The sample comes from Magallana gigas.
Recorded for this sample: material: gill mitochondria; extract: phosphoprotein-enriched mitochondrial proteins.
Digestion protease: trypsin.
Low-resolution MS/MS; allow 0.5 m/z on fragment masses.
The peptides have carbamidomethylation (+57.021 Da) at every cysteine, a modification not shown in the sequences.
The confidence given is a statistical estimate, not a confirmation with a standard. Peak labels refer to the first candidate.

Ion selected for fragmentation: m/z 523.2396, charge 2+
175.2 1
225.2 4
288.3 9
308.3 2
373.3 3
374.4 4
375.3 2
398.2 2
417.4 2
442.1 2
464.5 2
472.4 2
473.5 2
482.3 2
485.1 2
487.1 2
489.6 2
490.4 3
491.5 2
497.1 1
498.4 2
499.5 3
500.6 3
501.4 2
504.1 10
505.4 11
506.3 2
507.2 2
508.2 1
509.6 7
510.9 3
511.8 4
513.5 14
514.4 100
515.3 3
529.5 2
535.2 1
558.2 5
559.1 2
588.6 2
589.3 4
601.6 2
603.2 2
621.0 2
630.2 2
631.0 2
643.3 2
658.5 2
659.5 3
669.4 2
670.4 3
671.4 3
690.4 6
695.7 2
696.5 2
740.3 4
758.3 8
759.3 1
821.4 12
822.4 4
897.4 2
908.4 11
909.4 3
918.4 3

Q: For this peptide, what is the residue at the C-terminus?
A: R (arginine).

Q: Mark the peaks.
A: 175.2 = y1+ | 225.2 = b2+ | 288.3 = y2+ | 514.4 = precursor-H2O++ | 690.4 = y6+ | 740.3 = b7-H2O+ | 758.3 = b7+ | 759.3 = b7+ isotope | 821.4 = y7+ | 822.4 = y7+ isotope | 908.4 = y8+ | 909.4 = y8+ isotope

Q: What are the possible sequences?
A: HSMSGEEIR
Conf.: 99%

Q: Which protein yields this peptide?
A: General vesicular transport factor p115 (A0A8W8IZE3), residues 685 to 693 (other genes whose proteins hold it: 3).

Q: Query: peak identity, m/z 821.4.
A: The peak at m/z 821.4 is assigned to y7+, which represents the last 7 residues (MSGEEIR), charge 1+.

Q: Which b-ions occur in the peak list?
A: b2 and b7.